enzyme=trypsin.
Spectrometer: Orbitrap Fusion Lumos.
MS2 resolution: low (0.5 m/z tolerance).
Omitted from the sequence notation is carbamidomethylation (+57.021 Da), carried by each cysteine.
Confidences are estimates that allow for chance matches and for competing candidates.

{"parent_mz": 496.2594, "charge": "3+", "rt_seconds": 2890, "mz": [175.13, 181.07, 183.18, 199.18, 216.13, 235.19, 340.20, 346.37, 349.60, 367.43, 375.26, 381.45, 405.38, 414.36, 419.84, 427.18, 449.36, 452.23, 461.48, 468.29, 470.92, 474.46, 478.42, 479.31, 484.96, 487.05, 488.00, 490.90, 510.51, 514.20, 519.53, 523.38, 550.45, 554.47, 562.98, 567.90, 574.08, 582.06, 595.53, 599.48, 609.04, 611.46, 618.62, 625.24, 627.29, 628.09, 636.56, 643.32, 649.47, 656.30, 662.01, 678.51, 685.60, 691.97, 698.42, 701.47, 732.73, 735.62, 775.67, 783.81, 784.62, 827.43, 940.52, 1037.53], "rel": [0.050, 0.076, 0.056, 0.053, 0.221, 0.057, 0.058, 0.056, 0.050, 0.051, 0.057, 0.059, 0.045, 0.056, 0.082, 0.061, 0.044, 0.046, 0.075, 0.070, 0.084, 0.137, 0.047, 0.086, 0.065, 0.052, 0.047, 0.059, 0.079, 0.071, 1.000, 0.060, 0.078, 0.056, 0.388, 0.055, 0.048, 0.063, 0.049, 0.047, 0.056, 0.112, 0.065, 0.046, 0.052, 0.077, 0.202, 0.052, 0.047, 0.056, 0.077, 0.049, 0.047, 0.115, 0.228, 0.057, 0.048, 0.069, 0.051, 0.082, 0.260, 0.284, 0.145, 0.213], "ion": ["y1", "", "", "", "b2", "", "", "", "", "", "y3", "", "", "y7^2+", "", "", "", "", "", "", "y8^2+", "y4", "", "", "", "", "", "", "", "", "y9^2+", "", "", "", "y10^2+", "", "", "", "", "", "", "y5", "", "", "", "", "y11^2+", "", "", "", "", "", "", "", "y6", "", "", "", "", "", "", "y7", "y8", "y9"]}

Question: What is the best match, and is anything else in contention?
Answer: {"SQFSPLESHVISR": "99%"}

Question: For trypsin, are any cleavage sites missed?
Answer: No missed sites.

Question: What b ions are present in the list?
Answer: b2.

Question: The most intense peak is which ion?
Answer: It is y9^2+ at m/z 519.53: the last 9 residues (PLESHVISR), charge 2+.